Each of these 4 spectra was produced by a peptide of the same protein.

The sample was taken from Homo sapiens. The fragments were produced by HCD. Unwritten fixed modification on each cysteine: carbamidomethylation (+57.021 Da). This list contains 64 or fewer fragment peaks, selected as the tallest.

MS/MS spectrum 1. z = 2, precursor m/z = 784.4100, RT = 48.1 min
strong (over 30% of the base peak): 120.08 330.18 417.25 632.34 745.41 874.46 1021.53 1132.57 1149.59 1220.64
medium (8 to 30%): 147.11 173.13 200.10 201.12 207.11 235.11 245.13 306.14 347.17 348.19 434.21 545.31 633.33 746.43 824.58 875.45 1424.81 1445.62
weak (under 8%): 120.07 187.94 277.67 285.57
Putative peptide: ISFAQFELSQGNVK [confident]
Ions assigned: 1021.53 = y9+ | 120.08 = imm. F | 874.46 = y8+ | 1149.59 = y10+ | 632.34 = y6+ | 1132.57 = y10-NH3+ | 330.18 = b3-H2O+ | 417.25 = y4+ | 1220.64 = y11+ | 348.19 = b3+ | 545.31 = y5+ | 173.13 = a2+ | 235.11 = internal-SF | 200.10 = internal-AQ | 434.21 = internal-SFAQ | 201.12 = b2+ | 207.11 = internal-SF-CO | 147.11 = y1+ | 306.14 = internal-SFA | 347.17 = internal-FAQ

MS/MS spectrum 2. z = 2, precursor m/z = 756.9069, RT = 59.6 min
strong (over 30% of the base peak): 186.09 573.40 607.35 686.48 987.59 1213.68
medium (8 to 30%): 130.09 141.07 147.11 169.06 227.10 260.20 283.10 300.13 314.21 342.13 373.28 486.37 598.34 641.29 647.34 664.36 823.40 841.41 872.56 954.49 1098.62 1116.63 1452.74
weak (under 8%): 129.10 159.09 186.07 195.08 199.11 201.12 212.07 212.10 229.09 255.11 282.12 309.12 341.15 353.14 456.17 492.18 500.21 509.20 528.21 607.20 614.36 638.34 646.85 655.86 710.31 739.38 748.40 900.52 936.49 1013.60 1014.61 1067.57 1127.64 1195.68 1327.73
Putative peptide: ANNPEDWLSLLLK [confident]
Ions assigned: 1213.68 = y10+ | 186.09 = b2+ | 607.35 = y10++ | 573.40 = y5+ | 987.59 = y8+ | 686.48 = y6+ | 872.56 = y7+ | 300.13 = b3+ | 1116.63 = y9+ | 260.20 = y2+ | 342.13 = internal-PED | 169.06 = b2-NH3+ | 147.11 = y1+ | 373.28 = y3+ | 283.10 = b3-NH3+ | 486.37 = y4+ | 598.34 = y10-H2O++ | 664.36 = y11++ | 1098.62 = y9-H2O+ | 227.10 = internal-PE | 130.09 = y1-NH3+ | 314.21 = internal-LSL | 641.29 = internal-PEDWL | 199.11 = internal-PE-CO | 229.09 = internal-NN | 212.10 = internal-NP | 528.21 = internal-PEDW | 129.10 = y1-H2O+ | 1327.73 = y11+ | 748.40 = prec-NH3++ | 655.86 = y11-NH3++ | 159.09 = imm. W | 456.17 = internal-NPED | 509.20 = b5-NH3+ | 341.15 = internal-NPE | 1195.68 = y10-H2O+ | 282.12 = b3-H2O+ | 201.12 = internal-LS

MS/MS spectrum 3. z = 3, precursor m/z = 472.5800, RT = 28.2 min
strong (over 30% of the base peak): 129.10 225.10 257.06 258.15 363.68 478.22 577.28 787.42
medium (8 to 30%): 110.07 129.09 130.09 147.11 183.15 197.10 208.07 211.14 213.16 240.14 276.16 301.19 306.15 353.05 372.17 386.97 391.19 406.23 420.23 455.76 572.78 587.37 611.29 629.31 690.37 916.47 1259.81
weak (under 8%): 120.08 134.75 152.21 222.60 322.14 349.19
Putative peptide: SHFKEPLVSDEK [confident]
Ions assigned: 225.10 = b2+ | 258.15 = y2-H2O+ | 129.10 = y1-H2O+ | 577.28 = y5+ | 478.22 = y4+ | 787.42 = y7+ | 363.68 = b6++ | 420.23 = b7++ | 183.15 = internal-PL-CO | 690.37 = y6+ | 372.17 = b3+ | 276.16 = y2+ | 611.29 = b5-H2O+ | 211.14 = internal-PL | 110.07 = imm. H | 916.47 = y8+ | 629.31 = b5+ | 147.11 = y1+ | 197.10 = a2+ | 391.19 = y3+ | 130.09 = y1-NH3+ | 306.15 = b5-H2O++ | 213.16 = internal-LV | 120.08 = imm. F

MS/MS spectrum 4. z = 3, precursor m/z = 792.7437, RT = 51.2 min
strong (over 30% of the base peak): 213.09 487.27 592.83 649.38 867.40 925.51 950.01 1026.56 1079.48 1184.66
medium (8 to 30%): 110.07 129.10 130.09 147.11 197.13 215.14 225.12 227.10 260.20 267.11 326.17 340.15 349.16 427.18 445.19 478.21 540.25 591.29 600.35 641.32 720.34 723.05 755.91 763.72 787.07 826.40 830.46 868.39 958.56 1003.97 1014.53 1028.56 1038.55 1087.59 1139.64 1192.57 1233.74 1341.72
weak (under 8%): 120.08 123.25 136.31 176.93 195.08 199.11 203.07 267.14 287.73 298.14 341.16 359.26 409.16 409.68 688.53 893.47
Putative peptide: PNHEIEFPDIPEKDLQDVLK [confident]
Ions assigned: 592.83 = y10++ | 649.38 = y11++ | 1184.66 = y10+ | 867.40 = b7+ | 1079.48 = b9+ | 213.09 = internal-PD | 950.01 = y16++ | 147.11 = y1+ | 720.34 = b6+ | 830.46 = y7+ | 129.10 = y1-H2O+ | 260.20 = y2+ | 787.07 = prec-NH3+++ | 110.07 = imm. H | 1192.57 = b10+ | 540.25 = b9++ | 227.10 = internal-PE | 478.21 = b4+ | 1087.59 = y9+ | 591.29 = b5+ | 1014.53 = y17++ | 267.11 = internal-HE | 326.17 = internal-PDI | 130.09 = y1-NH3+ | 958.56 = y8+ | 349.16 = b3+ | 893.47 = y15++ | 359.26 = y3+ | 120.08 = imm. F | 199.11 = internal-PE-CO | 195.08 = b2-NH3+

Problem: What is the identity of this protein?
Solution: Dual specificity protein kinase TTK (TTK, P33981).

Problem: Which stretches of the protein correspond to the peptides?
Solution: ANNPEDWLSLLLK (59-71), ISFAQFELSQGNVK (147-160), SHFKEPLVSDEK (333-344), PNHEIEFPDIPEKDLQDVLK (750-769).

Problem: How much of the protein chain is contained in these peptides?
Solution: The sequence coverage is 59 of 857 residues, equal to 7%.